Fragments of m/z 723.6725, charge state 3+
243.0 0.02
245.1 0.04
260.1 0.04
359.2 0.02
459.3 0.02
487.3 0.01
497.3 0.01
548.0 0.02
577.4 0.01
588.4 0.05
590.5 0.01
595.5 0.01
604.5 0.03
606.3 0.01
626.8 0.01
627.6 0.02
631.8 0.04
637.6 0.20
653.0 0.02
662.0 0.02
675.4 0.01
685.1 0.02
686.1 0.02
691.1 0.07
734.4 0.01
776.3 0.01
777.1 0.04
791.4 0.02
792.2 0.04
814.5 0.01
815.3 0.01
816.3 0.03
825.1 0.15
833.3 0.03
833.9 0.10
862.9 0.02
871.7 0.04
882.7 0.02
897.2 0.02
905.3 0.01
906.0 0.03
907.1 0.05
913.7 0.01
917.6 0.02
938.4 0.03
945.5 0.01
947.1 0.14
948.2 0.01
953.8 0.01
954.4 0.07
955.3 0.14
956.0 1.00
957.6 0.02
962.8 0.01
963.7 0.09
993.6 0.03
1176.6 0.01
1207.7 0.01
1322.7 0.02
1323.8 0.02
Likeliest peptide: VC(+57.02)PANWHKGSDTIDTKNPE
Certainty: 0.99
Modified residues: carbamidomethylation on C2
Formula: C92H141N27O32S
Protein's organism: Schizosaccharomyces pombe
Measured neutral mass: 2167.996 Da
Order taken from the database: V1-C2, N5-H7, G9-D11, I13-D14, T15-K16, P18-E19
Fragment annotation: 245.1 is y2, 260.1 is b2, 359.2 is y3, 588.4 is y5, 637.6 is y17(3+), 653.0 is y12(2+), 816.3 is y7, 871.7 is y15(2+), 906.0 is b16(2+), 907.1 is y16(2+), 917.6 is y8, 947.1 is y17-NH3(2+), 955.3 is y17(2+), 993.6 is b8

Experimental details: The sample analysed here came from Schizosaccharomyces pombe OY26. The digesting enzyme was Glu-C. Instrument and fragmentation method: LTQ Orbitrap Elite, CID. Fragments were measured at unit resolution, so match them within 0.5 m/z.